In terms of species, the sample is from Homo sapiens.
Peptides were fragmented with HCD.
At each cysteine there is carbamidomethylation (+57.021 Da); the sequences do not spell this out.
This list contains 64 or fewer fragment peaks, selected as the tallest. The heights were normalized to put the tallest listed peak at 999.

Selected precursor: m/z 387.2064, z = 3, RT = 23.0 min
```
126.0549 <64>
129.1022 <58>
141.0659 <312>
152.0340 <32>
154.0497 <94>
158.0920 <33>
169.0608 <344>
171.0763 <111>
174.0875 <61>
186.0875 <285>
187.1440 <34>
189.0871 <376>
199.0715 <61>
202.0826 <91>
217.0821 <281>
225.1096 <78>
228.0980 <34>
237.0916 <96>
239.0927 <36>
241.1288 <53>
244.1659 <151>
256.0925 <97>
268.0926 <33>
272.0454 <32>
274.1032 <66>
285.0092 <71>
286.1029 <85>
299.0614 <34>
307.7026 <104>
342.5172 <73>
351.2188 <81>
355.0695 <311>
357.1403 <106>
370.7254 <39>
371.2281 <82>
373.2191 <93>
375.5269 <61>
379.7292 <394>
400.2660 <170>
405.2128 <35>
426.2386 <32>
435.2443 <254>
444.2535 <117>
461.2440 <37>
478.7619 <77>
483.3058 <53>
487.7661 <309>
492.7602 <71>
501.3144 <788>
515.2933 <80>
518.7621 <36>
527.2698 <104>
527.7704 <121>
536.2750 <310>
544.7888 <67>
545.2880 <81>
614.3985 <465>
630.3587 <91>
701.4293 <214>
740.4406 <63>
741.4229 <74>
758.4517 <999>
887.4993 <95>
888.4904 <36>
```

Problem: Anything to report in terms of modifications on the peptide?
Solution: No.

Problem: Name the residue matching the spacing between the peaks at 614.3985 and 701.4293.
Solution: The residue matching the gap of 87.0308 is serine (S), residue mass 87.0320.

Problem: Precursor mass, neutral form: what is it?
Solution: Take the m/z, subtract 1.00728, multiply what remains by 3, and you get 1158.597 Da.

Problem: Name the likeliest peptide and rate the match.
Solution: ANSEGSLTRPK 99%

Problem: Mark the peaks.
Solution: y7 758.4517, y4 501.3144, y5 614.3985, y7^2+ 379.7292, int. SE-CO 189.0871, b2-NH3 169.0608, y10-NH3^2+ 536.2750, y9^2+ 487.7661, b2 186.0875, int. SE 217.0821, y8-H2O^2+ 435.2443, y6 701.4293, y3 400.2660, y2 244.1659, y8^2+ 444.2535, y5^2+ 307.7026, b3-NH3 256.0925, y8 887.4993, int. NS 202.0826, y10^2+ isotope 545.2880, y6^2+ 351.2188, y9-H2O^2+ 478.7619, y7-NH3 741.4229, y10^2+ 544.7888, int. SEG 274.1032, y7-H2O 740.4406, int. NS-CO 174.0875, int. SE-H2O 199.0715, y1-H2O 129.1022, y4-H2O 483.3058, y7-H2O^2+ 370.7254, a2 158.0920

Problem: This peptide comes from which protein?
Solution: Complexin-1 (CPLX1, O14810), residues 88 to 98.

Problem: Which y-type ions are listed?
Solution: y2, y3, y4, y5, y6, y7, y8, y9 and y10.

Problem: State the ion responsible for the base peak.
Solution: The identity of the m/z 758.4517 peak is y7: the last 7 residues (GSLTRPK), charge 1+.

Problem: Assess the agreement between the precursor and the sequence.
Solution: The mass error is -1.7 ppm, as the calculated m/z is 387.2070.